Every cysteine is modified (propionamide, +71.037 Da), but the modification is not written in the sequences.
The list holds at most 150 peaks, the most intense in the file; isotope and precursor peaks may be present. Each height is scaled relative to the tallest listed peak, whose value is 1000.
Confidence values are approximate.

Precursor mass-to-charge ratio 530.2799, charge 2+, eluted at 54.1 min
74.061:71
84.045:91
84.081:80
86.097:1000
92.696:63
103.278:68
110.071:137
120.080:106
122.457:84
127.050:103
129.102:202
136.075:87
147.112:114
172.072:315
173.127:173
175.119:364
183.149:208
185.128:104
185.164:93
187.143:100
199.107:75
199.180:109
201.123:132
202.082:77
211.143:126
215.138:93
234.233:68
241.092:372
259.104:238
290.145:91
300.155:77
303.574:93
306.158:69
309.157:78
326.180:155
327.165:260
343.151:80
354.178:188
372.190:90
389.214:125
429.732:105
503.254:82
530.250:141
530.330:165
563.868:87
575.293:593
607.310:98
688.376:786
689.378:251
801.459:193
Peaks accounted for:
  86.097 immonium L/I
  172.072 b2
  173.127 SI-CO internal
  175.119 y1
  201.123 SI internal
  202.082 NS internal
  241.092 b3-H2O
  259.104 b3
  290.145 y2
  354.178 b4-H2O
  372.190 b4
  389.214 y3
  575.293 y4
  688.376 y5
  689.378 y5 iso1
  801.459 y6
Peptide candidates:
  GNSIIWVDR: 0.99
Modified residues: none | Formula: C47H74N14O14 | Calculated monoisotopic mass: 1058.5509 Da | Organism: Bos taurus | Measured neutral mass: 1058.545 Da | Termini: one end was not made by the enzyme | Order taken from the database: G1-N2

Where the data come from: In terms of species, the sample is from Bos taurus. Sample conditions: strain: German Holstein; material: kidney cortex and medulla; medium: total mixed ration, 15% crude protein. Protease: trypsin. The mass spectrometer was Q Exactive HF.